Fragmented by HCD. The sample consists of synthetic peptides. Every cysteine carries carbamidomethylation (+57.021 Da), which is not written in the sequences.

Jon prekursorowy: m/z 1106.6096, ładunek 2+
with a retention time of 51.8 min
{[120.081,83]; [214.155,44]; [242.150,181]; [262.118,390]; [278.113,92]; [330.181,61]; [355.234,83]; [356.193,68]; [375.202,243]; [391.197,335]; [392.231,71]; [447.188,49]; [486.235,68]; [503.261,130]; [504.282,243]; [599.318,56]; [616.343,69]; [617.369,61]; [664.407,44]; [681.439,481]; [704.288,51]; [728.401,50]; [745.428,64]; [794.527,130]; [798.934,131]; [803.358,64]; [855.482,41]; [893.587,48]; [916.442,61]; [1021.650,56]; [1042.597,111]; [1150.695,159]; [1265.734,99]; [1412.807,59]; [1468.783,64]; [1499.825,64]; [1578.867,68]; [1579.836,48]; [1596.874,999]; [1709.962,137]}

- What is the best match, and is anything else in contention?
  FNLQLPSFDEQVIPARLPK
Conf.: 99%

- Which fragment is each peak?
  1596.874,y14
681.439,y6
262.118,b2
375.202,b3
242.150,internal-LQ
1150.695,y10
1709.962,y15
798.934,y14²⁺
503.261,b4
794.527,y7
1265.734,y11
355.234,internal-LQL
120.081,imm F
616.343,b5
356.193,internal-NLQ
486.235,b4-NH3
1578.867,y14-H2O
1499.825,y13
1412.807,y12
1021.650,y9
599.318,b5-NH3
704.288,internal-PSFDEQ
447.188,internal-PSFD
893.587,y8
1579.836,y14-NH3
664.407,y6-NH3
214.155,internal-LQ-CO
855.482,y15²⁺